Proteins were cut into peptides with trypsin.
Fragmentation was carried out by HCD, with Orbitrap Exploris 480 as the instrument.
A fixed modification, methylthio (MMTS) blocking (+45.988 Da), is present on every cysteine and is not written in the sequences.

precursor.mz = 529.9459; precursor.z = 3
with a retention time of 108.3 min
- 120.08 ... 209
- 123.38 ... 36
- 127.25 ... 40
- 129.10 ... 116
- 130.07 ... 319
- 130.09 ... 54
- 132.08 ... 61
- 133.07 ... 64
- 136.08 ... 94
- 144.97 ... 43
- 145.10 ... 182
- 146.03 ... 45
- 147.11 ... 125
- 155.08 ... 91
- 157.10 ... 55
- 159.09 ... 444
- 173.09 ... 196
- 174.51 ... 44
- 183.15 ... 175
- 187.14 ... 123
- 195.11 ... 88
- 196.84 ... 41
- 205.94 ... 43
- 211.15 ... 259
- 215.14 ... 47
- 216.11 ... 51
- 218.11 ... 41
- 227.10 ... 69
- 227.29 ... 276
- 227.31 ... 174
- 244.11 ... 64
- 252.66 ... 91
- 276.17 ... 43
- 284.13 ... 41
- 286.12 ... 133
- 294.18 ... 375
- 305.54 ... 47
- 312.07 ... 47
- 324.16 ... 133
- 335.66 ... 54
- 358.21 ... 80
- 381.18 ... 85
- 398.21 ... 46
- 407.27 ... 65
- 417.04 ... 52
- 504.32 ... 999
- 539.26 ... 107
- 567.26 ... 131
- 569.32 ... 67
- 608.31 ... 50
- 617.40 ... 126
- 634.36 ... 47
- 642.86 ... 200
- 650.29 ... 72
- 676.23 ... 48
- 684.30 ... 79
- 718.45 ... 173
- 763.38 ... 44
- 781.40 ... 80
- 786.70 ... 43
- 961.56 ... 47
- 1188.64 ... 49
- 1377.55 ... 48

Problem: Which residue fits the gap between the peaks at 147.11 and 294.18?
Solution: The gap comes to 147.07. The residue that fits is phenylalanine (F), residue mass 147.07.

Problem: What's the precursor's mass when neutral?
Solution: 1586.816 Da, calculated as (m/z − 1.00728) × 3.

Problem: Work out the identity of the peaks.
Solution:
147.11 y1
294.18 y2
407.27 y3
504.32 y4
252.66 y4++
617.40 y5
718.45 y6
961.56 y8
642.86 y11++
173.09 b2
684.30 b7
129.10 y1-H2O
130.09 y1-NH3
276.17 y2-H2O
155.08 b2-H2O
286.12 b3-H2O
145.10 a2
183.15 int IP-CO
187.14 int TI-CO
195.11 int PP
211.15 int IP
215.14 int TI
216.11 int GW-CO
227.10 int PE
244.11 int GW
284.13 int PEG
324.16 int PPE
358.21 int PLF
381.18 int PPEG
567.26 int PPEGW
120.08 Imm-F
159.09 Imm-W

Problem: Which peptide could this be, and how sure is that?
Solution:
- ATMPPEGWTIPLFK (0.99)

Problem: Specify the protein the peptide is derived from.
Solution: Mannosylglycoprotein endo-beta-mannosidase (EBM, Q75W54), residues 563 to 576 (other genes whose proteins hold it: 2).